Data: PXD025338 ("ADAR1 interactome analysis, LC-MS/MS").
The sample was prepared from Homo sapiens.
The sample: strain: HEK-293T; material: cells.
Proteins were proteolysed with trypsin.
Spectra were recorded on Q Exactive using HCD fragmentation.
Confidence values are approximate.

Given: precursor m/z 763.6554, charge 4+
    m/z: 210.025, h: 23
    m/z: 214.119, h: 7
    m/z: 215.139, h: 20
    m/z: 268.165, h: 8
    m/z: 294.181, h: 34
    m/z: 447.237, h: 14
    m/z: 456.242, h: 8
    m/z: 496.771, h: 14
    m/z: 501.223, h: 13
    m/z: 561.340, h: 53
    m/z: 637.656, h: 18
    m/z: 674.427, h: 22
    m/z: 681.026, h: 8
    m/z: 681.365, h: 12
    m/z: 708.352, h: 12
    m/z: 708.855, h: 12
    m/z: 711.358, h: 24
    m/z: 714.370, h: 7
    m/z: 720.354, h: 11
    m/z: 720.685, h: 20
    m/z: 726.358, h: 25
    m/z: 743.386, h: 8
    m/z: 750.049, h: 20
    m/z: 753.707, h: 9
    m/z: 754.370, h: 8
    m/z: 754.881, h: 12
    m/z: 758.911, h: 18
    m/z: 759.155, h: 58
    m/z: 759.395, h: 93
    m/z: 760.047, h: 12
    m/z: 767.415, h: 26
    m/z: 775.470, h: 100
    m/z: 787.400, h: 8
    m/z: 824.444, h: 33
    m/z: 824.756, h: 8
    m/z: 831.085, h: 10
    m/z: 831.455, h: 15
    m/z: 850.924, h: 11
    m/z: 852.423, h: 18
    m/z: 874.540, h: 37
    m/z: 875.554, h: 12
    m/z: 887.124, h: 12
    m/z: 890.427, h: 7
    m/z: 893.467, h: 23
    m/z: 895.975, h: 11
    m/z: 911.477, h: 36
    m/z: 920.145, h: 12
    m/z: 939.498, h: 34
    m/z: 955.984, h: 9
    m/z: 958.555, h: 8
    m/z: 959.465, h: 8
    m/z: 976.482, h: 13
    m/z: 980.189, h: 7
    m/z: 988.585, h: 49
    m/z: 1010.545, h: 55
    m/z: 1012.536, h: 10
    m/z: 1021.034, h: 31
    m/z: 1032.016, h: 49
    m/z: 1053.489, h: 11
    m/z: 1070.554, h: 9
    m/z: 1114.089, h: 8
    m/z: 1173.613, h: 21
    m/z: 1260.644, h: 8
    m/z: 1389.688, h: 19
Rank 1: (carb)-AC(cam)ARPLISVYSEKGESSGKNVTLPAVFK - unlikely, 35%
Measured neutral mass: 3050.592 Da
Fragment ions:
* 214.119 = internal NV
* 215.139 = internal TL
* 268.165 = internal PAV
* 294.181 = y2
* 561.340 = y5
* 674.427 = y6
* 681.026 = y19+++
* 681.365 = y19+++ isotope
* 758.911 = y15-NH3++
* 759.155 = precursor-H2O++++
* 759.395 = precursor-NH3++++
* 767.415 = y15++
* 775.470 = y7
* 831.085 = b23+++
* 831.455 = y16++
* 874.540 = y8
* 887.124 = b25+++
* 895.975 = y17++
* 920.145 = b26+++
* 939.498 = y18++
* 959.465 = b18-H2O++
* 988.585 = y9
* 1012.536 = y19-NH3++
* 1021.034 = y19++
* 1070.554 = y20++
* 1114.089 = y21++